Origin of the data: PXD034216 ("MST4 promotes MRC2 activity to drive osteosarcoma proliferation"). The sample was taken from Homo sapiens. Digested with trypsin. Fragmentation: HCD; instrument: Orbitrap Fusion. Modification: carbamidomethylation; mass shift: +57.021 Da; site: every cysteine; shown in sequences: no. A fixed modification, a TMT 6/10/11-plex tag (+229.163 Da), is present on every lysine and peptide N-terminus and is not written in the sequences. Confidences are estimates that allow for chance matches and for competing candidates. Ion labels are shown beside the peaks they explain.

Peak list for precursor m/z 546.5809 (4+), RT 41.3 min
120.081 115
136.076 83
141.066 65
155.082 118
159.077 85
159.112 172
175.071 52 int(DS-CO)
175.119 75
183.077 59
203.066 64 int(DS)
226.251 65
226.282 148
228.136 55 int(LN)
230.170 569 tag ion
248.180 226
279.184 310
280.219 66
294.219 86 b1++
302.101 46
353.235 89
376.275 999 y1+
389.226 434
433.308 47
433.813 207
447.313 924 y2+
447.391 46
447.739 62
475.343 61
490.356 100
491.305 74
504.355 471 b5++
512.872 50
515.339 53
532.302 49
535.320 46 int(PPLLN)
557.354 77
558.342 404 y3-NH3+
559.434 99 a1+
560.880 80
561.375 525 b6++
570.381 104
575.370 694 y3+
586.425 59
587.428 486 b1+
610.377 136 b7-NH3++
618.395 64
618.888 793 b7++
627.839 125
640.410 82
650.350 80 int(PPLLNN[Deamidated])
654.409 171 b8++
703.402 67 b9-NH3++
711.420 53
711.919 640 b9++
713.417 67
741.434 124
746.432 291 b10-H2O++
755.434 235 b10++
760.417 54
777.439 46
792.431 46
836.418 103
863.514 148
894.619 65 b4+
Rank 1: KPPLLNN[Deamidated]ADSVQAK [very likely]; alternatively KPPLLN[Deamidated]NADSVQAK [long shot]
Modified residues: deamidation on N7; Molecular formula: C89[13C]12H170N21[15N]3O28; Theoretical neutral mass: 2182.2930 Da; Precursor error: +0.7 ppm; Matched intensity: 66%; Bonds covered: 11 of 13; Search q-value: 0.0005; Protein's organism: Homo sapiens; Order not shown by the fragments: P2-L4